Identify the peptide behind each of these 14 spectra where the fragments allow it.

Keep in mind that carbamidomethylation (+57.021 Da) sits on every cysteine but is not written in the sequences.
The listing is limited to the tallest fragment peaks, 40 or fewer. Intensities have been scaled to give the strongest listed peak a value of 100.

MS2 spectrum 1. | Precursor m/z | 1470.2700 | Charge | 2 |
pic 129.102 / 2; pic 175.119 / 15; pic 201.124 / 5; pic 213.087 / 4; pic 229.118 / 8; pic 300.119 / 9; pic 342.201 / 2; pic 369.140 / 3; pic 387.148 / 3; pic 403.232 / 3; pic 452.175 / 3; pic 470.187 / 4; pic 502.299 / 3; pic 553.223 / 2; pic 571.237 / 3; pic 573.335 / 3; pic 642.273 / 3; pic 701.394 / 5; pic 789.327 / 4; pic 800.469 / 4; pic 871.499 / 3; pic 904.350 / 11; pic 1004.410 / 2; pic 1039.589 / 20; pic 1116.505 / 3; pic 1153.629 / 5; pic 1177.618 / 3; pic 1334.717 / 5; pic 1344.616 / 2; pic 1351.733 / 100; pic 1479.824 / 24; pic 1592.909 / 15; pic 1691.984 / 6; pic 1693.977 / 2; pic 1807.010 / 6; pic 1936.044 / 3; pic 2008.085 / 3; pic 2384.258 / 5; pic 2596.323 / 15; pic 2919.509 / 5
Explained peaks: y13 (1351.733); y14 (1479.824); y10 (1039.589); y15 (1592.909); y1 (175.119); internal-PDS (300.119); b2 (229.118); y16 (1691.984); y17 (1807.010); a2 (201.124); y13-NH3 (1334.717); y6 (701.394); y11 (1153.629); y7 (800.469); internal-PD (213.087); y3 (403.232); y8 (871.499); y5 (573.335); y18 (1936.044); y4 (502.299); internal-PDSS (387.148); b3 (342.201); b13 (1344.616)
Leading candidate: DLLPDSSTTAEDVLKPTNPAAVQAVLDR with an M+3 precursor
Estimated probability: 0.99
Could also be: nothing close

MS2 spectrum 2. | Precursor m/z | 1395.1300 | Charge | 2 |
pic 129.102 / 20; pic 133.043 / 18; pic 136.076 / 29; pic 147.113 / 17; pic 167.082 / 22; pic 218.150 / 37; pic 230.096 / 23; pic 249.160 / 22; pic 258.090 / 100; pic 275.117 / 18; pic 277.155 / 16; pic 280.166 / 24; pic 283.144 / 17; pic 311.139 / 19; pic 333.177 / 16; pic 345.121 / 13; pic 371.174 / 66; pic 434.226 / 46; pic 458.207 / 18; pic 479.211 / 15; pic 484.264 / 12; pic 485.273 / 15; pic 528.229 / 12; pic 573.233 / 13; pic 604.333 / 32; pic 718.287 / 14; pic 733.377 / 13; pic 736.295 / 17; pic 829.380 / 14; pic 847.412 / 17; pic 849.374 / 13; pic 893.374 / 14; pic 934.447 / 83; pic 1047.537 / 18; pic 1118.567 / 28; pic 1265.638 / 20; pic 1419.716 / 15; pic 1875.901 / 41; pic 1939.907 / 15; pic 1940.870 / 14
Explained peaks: no assignments
Leading candidate: no reliable match

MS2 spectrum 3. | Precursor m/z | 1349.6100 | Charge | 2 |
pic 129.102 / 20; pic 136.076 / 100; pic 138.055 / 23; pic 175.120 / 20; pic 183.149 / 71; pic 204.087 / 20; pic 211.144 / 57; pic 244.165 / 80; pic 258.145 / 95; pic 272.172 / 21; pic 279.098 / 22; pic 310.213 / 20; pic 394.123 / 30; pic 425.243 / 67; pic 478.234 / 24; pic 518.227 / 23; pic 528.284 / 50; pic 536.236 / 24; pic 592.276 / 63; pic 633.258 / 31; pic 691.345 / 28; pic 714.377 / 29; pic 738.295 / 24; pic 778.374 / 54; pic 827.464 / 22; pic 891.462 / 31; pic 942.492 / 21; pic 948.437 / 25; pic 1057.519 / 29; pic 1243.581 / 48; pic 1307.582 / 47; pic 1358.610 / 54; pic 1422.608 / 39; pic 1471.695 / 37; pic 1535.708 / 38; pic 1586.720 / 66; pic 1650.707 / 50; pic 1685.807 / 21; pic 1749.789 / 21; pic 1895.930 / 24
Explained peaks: imm(Y) (136.076); b3 (258.145); y2 (244.165); internal-PI-CO (183.149); internal-PIVD (425.243); y15-CH4SO (1586.720); y5 (592.276); internal-PI (211.144); y13-CH4SO (1358.610); y7 (778.374); y15 (1650.707); y12-CH4SO (1243.581); y12 (1307.582); y13 (1422.608); y14-CH4SO (1471.695); b6-H2O (633.258); y8 (891.462); internal-YDD (394.123); y10-CH4SO (1057.519); y7-CH4SO (714.377); y6 (691.345); b9 (948.437); y18-CH4SO (1895.930); y4 (478.234); b5 (536.236); b7 (738.295); b5-H2O (518.227); y8-CH4SO (827.464); internal-YD (279.098); y9-CH4SO (942.492); y16 (1749.789); internal-PIV (310.213); y1-H2O (129.102)
Leading candidate: SGLYDDSPIVDLDADDDLSVNSM[+15.9949]PK with an M+1 precursor
Estimated probability: 0.99
Could also be: nothing close

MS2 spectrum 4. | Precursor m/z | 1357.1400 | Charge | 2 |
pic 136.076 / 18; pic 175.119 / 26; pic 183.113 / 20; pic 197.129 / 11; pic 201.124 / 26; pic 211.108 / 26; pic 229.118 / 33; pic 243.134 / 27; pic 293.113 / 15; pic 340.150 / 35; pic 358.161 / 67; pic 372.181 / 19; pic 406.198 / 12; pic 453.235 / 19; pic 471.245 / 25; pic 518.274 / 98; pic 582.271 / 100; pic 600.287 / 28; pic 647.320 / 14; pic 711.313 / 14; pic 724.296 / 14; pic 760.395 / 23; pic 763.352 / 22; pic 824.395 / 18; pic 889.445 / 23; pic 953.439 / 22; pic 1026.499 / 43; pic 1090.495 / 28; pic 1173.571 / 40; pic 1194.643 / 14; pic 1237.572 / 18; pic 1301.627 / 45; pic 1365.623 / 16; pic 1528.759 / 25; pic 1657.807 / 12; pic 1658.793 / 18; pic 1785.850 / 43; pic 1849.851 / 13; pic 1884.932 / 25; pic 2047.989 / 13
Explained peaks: y4 (582.271); y4-CH4SO (518.274); b3 (358.161); y10-CH4SO (1301.627); y8-CH4SO (1026.499); y14-CH4SO (1785.850); y9-CH4SO (1173.571); b3-H2O (340.150); b2 (229.118); b5 (600.287); y8 (1090.495); internal-EI (243.134); y1 (175.119); a2 (201.124); b2-H2O (211.108); b4 (471.245); y15-CH4SO (1884.932); y12-CH4SO (1528.759); y7-CH4SO (889.445); y6-CH4SO (760.395); b6 (763.352); y7 (953.439); b4-H2O (453.235); y6 (824.395); imm(Y) (136.076); y9 (1237.572); y10 (1365.623); internal-EY (293.113); y5 (711.313); y16-CH4SO (2047.989); y14 (1849.851); y13-CH4SO (1657.807); internal-IEY (406.198)
Leading candidate: EVEIEYVQENIQFHELEPM[+15.9949]YR with an M+2 precursor
Estimated probability: 0.98
Could also be: nothing close

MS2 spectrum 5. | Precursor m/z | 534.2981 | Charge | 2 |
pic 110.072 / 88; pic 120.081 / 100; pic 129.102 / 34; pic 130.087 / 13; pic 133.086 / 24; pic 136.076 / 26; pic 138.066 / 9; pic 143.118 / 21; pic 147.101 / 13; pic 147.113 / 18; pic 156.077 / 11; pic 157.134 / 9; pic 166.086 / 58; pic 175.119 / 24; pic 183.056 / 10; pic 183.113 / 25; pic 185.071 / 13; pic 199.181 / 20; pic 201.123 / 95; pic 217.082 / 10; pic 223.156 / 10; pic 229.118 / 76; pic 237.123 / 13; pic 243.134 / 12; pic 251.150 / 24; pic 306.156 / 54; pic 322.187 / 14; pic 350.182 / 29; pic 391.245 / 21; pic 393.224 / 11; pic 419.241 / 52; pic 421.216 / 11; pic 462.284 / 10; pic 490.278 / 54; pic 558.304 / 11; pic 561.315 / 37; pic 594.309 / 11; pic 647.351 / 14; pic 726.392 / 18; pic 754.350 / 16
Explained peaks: imm(F) (120.081); a2 (201.123); imm(H) (110.072); b2 (229.118); y1 (166.086); internal-PAH (306.156); internal-PAHLA (490.278); internal-IPAH (419.241); internal-PAHLAA (561.315); internal-HL (251.150); y7 (726.392); b6 (647.351); internal-AHL (322.187); y2 (237.123); y5 (558.304); internal-AHLA (393.224); internal-HL-CO (223.156)
Leading candidate: LDIPAHLAAF
Estimated probability: 0.99
Could also be: nothing close

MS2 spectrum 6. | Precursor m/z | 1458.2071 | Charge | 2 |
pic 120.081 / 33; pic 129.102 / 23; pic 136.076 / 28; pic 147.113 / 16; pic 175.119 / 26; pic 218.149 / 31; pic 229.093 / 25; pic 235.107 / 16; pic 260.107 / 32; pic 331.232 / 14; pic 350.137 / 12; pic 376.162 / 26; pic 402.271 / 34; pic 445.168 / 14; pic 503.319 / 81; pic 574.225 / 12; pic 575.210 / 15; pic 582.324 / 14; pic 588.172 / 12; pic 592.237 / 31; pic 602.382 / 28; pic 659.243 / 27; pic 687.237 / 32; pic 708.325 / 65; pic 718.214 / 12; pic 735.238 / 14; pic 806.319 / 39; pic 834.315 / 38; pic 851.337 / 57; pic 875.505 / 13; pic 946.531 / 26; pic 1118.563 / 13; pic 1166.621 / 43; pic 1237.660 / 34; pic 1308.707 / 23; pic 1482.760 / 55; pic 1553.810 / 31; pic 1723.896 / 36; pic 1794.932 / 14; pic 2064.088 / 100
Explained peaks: y22 (2064.088); y5 (503.319); b7 (851.337); y15 (1482.760); y11 (1166.621); b7-NH3 (834.315); y18 (1723.896); y12 (1237.660); y4 (402.271); imm(F) (120.081); b6-NH3 (687.237); b2 (260.107); y2 (218.149); y16 (1553.810); y6 (602.382); imm(Y) (136.076); internal-NNF (376.162); y9 (946.531); internal-NN (229.093); y1-H2O (129.102); y13 (1308.707); y1 (147.113); internal-YA (235.107); y19 (1794.932); y3 (331.232); internal-SENN (445.168); y8 (875.505)
Leading candidate: VCSENNFPTAAGLASSAAGYACLVTALAK with an M+1 precursor
Estimated probability: 0.99
Could also be: nothing close

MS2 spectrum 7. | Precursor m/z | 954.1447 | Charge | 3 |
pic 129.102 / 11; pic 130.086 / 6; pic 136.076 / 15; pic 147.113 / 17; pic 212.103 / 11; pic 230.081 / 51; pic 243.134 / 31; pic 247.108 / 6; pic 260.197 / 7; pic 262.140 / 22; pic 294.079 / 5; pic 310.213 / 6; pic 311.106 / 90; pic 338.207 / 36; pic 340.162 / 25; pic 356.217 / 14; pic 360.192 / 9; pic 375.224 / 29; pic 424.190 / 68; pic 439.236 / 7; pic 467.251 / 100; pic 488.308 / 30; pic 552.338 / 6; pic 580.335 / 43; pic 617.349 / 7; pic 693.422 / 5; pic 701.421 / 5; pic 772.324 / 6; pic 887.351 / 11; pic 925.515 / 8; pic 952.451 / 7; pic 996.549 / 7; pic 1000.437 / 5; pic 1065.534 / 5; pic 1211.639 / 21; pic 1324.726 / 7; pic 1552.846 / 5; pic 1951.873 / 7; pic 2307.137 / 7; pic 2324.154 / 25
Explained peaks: b2 (311.106); b3 (424.190); y4 (488.308); internal-PNQ (340.162); y20 (2324.154); y11 (1211.639); y1 (147.113); imm(Y) (136.076); internal-PN (212.103); y1-H2O (129.102); b3-CH4SO (360.192); y8 (925.515); y9 (996.549); y2 (260.197); y20-NH3 (2307.137); y12 (1324.726); internal-PNQVW[+31.9898]D (772.324); y1-NH3 (130.086); b2-CH4SO (247.108); y6 (701.421); y14 (1552.846)
Leading candidate: YM[+15.9949]LLPNQVW[+31.9898]DDIISQASHNVDILK
Estimated probability: 0.80
Could also be: nothing close

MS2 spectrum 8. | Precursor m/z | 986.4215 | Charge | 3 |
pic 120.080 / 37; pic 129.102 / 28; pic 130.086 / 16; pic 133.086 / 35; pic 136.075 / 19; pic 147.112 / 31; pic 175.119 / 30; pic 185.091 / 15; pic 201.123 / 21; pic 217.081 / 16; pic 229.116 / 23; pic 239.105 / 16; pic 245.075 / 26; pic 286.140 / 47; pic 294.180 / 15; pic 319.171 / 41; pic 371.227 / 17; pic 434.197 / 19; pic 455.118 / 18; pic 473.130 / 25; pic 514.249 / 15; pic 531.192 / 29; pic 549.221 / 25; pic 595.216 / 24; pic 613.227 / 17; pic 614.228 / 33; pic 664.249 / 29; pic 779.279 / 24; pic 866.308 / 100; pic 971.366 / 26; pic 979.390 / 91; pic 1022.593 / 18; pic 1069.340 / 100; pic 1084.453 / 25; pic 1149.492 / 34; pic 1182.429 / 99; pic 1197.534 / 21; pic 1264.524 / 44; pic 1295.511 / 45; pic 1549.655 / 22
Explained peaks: b9 (1069.340); y8 (866.308); b10 (1182.429); y9 (979.390); internal-LGD (286.140); b11 (1295.511); y12 (1264.524); y3 (319.171); y11 (1149.492); y1 (175.119); y6 (664.249); b9-H3PO4 (971.366); b10-H3PO4 (1084.453); y5 (549.221); y7 (779.279); internal-DL (229.116); y15 (1549.655); internal-LS (201.123); b11-H3PO4 (1197.534); y4 (434.197); internal-GILS (371.227)
Leading candidate: RGDS[+79.9663]DDDLDLILGDIDGILSDDDDSGR
Estimated probability: 0.85
Could also be: nothing close

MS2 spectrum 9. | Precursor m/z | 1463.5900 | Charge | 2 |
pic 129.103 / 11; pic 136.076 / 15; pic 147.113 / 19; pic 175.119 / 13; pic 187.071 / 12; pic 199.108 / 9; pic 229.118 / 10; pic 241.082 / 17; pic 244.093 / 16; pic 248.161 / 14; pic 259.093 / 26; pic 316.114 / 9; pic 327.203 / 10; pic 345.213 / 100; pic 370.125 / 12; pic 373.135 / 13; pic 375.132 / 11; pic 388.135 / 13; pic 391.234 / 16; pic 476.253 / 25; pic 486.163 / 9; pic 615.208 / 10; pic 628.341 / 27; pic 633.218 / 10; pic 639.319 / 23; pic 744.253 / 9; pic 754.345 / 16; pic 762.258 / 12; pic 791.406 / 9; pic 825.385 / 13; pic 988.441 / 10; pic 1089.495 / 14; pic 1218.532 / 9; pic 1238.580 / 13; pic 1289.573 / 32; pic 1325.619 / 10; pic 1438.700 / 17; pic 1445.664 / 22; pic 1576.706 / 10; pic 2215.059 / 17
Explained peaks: y3 (345.213); y11 (1289.573); internal-EE (259.093); y4 (476.253); y5 (639.319); y13 (1445.664); y1 (147.113); internal-EE-H2O (241.082); internal-GGE (244.093); y6 (754.345); imm(Y) (136.076); y9 (1089.495); y2 (248.161); internal-EEE (388.135); y7 (825.385); internal-GGEE (373.135); internal-GE (187.071); b7 (762.258); internal-EEE-H2O (370.125); b4 (375.132); y1-H2O (129.103); y8 (988.441); y3-H2O (327.203); internal-EV (229.118); b6 (633.218); b6-H2O (615.208); y14 (1576.706); b7-H2O (744.253); internal-GEE (316.114); b5-H2O (486.163); internal-PT (199.108); y10 (1218.532)
Leading candidate: MGGEEEEVDDEEMGVAETYADYMPTK with an M+1 precursor
Estimated probability: 0.99
Could also be: nothing close

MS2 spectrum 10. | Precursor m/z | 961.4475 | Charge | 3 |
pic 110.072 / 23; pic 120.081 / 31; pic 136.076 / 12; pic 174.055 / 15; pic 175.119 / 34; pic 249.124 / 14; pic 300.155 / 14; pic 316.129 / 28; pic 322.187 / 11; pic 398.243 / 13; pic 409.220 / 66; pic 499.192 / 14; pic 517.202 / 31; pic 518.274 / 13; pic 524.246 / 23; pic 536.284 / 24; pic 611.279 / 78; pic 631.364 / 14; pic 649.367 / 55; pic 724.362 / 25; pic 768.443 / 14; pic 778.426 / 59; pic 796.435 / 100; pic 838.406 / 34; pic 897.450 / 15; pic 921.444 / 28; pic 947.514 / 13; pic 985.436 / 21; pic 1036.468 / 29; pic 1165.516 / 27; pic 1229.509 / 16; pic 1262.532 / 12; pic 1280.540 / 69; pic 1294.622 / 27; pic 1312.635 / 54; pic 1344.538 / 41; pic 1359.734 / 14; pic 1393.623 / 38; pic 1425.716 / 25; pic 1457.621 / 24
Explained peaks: b7 (796.435); y5 (611.279); y11-CH4SO (1280.540); y3 (409.220); b7-H2O (778.426); b6 (649.367); b11 (1312.635); y11 (1344.538); y12-CH4SO (1393.623); y7 (838.406); y1 (175.119); internal-PW[+31.9898]SN (517.202); imm(F) (120.081); y9-CH4SO (1036.468); internal-PW[+31.9898] (316.129); y8-CH4SO (921.444); b11-H2O (1294.622); y19-NH3^2 (1165.516); b12 (1425.716); y6 (724.362); b5 (536.284); y12 (1457.621); y4 (524.246); imm(H) (110.072); y8 (985.436); y10 (1229.509); b3 (300.155); a7 (768.443); b5-H2O (518.274); y2 (322.187)
Leading candidate: EGIVHLFPW[+31.9898]SNILDEDM[+15.9949]NLSDSFR
Estimated probability: 0.85
Could also be: nothing close

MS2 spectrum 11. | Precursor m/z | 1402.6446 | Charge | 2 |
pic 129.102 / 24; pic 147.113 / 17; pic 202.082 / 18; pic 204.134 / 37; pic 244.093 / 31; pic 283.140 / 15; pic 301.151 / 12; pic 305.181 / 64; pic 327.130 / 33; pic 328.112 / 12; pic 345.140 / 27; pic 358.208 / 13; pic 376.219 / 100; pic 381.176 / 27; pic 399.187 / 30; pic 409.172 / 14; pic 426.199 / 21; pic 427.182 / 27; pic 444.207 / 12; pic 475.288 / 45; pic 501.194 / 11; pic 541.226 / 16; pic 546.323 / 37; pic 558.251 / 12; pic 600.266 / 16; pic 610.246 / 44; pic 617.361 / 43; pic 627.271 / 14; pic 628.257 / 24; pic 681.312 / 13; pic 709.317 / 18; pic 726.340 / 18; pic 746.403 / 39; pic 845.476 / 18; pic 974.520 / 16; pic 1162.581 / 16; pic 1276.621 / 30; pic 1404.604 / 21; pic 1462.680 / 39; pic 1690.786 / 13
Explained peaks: y4 (376.219); y3 (305.181); y5 (475.288); y7 (617.361); y8 (746.403); y15 (1462.680); y2 (204.134); y6 (546.323); b3-H2O (327.130); b2 (244.093); y13 (1276.621); b3 (345.140); b4-NH3 (427.182); b6-NH3 (628.257); y1-H2O (129.102); b4-H2O (426.199); y9 (845.476); b7-H2O (726.340); internal-NS (202.082); y1 (147.113); b5-NH3 (541.226); y10 (974.520); y12 (1162.581); internal-VNS-H2O (283.140); b6-H2O (627.271); y4-H2O (358.208); y17 (1690.786); b3-NH3 (328.112); b5 (558.251); internal-VNS (301.151); b4 (444.207)
Leading candidate: QDTVNSVNGAQEVADNGMEVEAAVATGK
Estimated probability: 0.90
Could also be: nothing close

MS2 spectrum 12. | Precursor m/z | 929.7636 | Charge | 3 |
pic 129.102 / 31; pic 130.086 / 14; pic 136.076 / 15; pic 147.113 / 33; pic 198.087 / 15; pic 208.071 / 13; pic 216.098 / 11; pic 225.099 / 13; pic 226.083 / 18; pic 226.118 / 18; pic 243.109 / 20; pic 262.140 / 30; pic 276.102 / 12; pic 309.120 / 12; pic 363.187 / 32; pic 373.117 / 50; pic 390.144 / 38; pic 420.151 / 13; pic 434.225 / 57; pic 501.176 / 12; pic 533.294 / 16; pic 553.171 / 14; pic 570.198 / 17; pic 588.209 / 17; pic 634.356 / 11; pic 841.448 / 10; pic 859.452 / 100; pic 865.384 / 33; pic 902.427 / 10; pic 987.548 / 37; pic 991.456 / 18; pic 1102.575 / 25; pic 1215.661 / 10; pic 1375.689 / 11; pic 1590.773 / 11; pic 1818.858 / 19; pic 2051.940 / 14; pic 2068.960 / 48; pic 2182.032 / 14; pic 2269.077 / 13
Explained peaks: y8 (859.452); y4 (434.225); b3-NH3 (373.117); y18 (2068.960); b3 (390.144); y9 (987.548); y1 (147.113); y3 (363.187); y1-H2O (129.102); y2 (262.140); y10 (1102.575); b2 (243.109); y16 (1818.858); b2-NH3 (226.083); internal-PQ (226.118); b5-NH3 (588.209); y5 (533.294); internal-QS-H2O (198.087); imm(Y) (136.076); y19 (2182.032); y18-NH3 (2051.940); y1-NH3 (130.086); b2-H2O (225.099); y20 (2269.077); b4-NH3 (501.176); internal-M[+15.9949]Q (276.102); y14 (1590.773); y12 (1375.689); internal-QS (216.098); y11 (1215.661); y8-H2O (841.448)
Leading candidate: QNM[+15.9949]QSLSYNNTNCLDKPQTVATDK with an M+1 precursor
Estimated probability: 0.99
Could also be: nothing close

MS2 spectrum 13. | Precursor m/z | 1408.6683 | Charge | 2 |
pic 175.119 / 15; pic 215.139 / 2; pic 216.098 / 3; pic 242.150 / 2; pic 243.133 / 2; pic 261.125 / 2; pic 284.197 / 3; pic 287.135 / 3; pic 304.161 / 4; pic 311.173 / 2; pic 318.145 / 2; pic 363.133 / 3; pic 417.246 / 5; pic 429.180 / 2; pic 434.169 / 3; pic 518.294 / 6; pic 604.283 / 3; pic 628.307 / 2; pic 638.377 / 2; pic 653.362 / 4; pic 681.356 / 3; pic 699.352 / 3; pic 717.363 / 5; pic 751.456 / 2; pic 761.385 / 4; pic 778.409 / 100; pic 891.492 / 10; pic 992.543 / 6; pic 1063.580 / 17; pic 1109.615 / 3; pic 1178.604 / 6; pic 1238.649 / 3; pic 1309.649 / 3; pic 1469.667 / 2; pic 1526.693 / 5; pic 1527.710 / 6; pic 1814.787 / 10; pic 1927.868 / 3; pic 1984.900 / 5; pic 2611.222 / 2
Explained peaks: y6 (778.409); y9 (1063.580); y1 (175.119); y15 (1814.787); y7 (891.492); y8 (992.543); y10 (1178.604); y4 (518.294); b7 (717.363); y13 (1526.693); y17 (1984.900); y3 (417.246); y6-NH3 (761.385); y2 (304.161); b7-CH4SO (653.362); internal-SQM[+15.9949] (363.133); y11 (1309.649); b7-H2O (699.352); b3 (284.197); y2-NH3 (287.135); internal-ASQM[+15.9949] (434.169); y5 (681.356); y16 (1927.868); internal-SQ (216.098); y12 (1469.667); internal-LE (243.133); internal-TI (215.139); internal-M[+15.9949]I (261.125); internal-GIA (242.150)
Leading candidate: IGIASQM[+15.9949]IGLCQGCMDATIPYTLER with an M+2 precursor
Estimated probability: 0.99
Could also be: nothing close

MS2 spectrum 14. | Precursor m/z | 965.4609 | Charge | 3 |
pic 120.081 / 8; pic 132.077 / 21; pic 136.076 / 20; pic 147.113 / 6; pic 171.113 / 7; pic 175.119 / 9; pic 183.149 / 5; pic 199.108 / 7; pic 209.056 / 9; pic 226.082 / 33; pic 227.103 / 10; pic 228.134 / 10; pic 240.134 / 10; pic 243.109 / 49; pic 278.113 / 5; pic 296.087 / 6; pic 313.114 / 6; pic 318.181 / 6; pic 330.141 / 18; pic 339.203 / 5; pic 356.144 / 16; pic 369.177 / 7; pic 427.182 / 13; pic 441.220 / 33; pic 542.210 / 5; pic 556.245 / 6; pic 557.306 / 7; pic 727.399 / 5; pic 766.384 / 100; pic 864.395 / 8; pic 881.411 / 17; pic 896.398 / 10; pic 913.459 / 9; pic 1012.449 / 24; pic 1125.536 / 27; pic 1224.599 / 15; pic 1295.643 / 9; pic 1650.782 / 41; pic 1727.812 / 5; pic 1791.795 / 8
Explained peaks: y6 (766.384); b2 (243.109); y14 (1650.782); b2-NH3 (226.082); y3 (441.220); y9 (1125.536); y8 (1012.449); b3 (330.141); y7 (881.411); internal-PEE (356.144); y10 (1224.599); internal-PEEA (427.182); internal-PE (227.103); internal-IN (228.134); y1 (175.119); y11 (1295.643); internal-AV (171.113); internal-PT (199.108); b3-NH3 (313.114); y4 (556.245)
Leading candidate: NQSPTSTINLADPEEAVLMDPIDHER with an M+2 precursor
Estimated probability: 0.85
Could also be: nothing close

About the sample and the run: Species listed for the study: Spodoptera frugiperda and Trichoplusia ni. Digestion enzyme: trypsin. Where isotope peaks gave a fragment's charge, it was converted to its singly charged m/z.